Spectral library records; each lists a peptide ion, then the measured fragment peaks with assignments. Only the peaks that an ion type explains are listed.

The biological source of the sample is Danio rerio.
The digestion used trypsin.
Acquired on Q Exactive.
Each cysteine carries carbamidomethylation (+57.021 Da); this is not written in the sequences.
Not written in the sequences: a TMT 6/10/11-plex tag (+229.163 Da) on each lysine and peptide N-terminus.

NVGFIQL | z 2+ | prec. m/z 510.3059
120.081 -> 379 immonium F
132.102 -> 83 y1
242.150 -> 111 y2-H2O
243.134 -> 91 y2-NH3
344.214 -> 257 b1
443.281 -> 372 b2
500.303 -> 1000 b3
619.378 -> 539 a4
647.371 -> 615 b4
Posterior probability: 98%

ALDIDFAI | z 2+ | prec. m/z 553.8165
120.081 -> 878 immonium F
132.102 -> 81 y1
230.170 -> 117 intact tag
273.213 -> 70 a1
301.208 -> 232 b1
529.318 -> 545 b3
642.403 -> 195 b4
757.430 -> 1000 b5
Posterior probability: 99%

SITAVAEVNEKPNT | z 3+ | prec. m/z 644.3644
102.056 -> 56 y1-H2O
201.087 -> 76 AE internal
212.103 -> 213 PN internal
217.082 -> 54 y2-NH3
230.170 -> 1000 intact tag
331.161 -> 70 y3
430.288 -> 79 b2
487.310 -> 66 EK internal
513.322 -> 63 b3-H2O
531.335 -> 191 b3
584.362 -> 146 b4-H2O
601.354 -> 59 NEK internal
602.372 -> 670 b4
688.417 -> 73 y4
701.439 -> 466 b5
772.477 -> 176 b6
901.520 -> 243 b7
Posterior probability: 99%